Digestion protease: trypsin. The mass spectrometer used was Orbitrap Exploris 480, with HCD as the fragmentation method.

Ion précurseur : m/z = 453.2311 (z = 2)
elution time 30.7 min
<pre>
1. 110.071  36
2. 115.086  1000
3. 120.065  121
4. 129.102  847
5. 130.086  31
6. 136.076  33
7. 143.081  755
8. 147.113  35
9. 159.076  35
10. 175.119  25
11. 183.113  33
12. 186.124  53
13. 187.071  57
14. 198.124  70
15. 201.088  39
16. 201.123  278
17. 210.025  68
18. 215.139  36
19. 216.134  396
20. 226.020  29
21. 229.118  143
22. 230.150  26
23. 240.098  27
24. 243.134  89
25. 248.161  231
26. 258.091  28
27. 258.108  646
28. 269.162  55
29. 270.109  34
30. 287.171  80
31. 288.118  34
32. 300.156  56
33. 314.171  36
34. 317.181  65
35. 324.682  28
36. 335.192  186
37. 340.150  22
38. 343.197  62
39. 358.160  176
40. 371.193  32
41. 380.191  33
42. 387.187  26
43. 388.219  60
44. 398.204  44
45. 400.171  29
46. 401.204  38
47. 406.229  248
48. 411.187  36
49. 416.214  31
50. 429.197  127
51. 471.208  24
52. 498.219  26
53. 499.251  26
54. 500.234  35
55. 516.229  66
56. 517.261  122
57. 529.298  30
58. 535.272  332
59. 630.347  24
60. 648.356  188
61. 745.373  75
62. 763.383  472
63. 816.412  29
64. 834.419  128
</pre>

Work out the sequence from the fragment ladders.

Since the precursor at m/z 453.2311 has charge 2+, its neutral mass is 904.448 Da.

Stepping through the y ions from the C-terminus, beginning from water plus a proton (19.018):
y1 120.065: +101.047 = T
y2 248.161: +128.096 = K
y3 335.192: +87.031 = S
y4 406.229: +71.037 = A
y5 535.272: +129.043 = E
y6 648.356: +113.084 = L/I
y7 763.383: +115.027 = D
y8 834.419: +71.036 = A
Remainder from the last y ion to MH+: 71.04 = A

b series, read from the N-terminus, starting from a proton (1.007):
b2 143.081: +142.074 = a gap consistent with A + A
b3 258.108: +115.027 = D
b4 371.193: +113.085 = L/I
b5 500.234: +129.041 = E

It matches AADLEASKT, which is 904.450 Da by calculation. Caveat: nothing in these steps tells L from I.

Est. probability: 99%
Peaks accounted for: a2 115.086 | y1 120.065 | b2 143.081 | internal-AS 159.076 | internal-AD 187.071 | internal-SK-H2O 198.124 | internal-EA 201.088 | internal-DL-CO 201.123 | internal-LE-CO 215.139 | internal-SK 216.134 | internal-DL 229.118 | y2-H2O 230.150 | b3-H2O 240.098 | internal-LE 243.134 | y2 248.161 | b3 258.108 | internal-ASK-H2O 269.162 | internal-EAS-H2O 270.109 | internal-ASK 287.171 | internal-EAS 288.118 | internal-ADL 300.156 | internal-LEA 314.171 | y3-H2O 317.181 | y6(2+) 324.682 | y3 335.192 | internal-DLE-H2O 340.150 | a4 343.197 | internal-DLE 358.160 | b4 371.193 | y4-H2O 388.219 | internal-LEAS 401.204 | y4 406.229 | internal-EASK 416.214 | internal-ADLE 429.197 | b5 500.234 | y5-H2O 517.261 | y5 535.272 | y6-H2O 630.347 | y6 648.356 | y7-H2O 745.373 | y7 763.383 | y8-H2O 816.412 | y8 834.419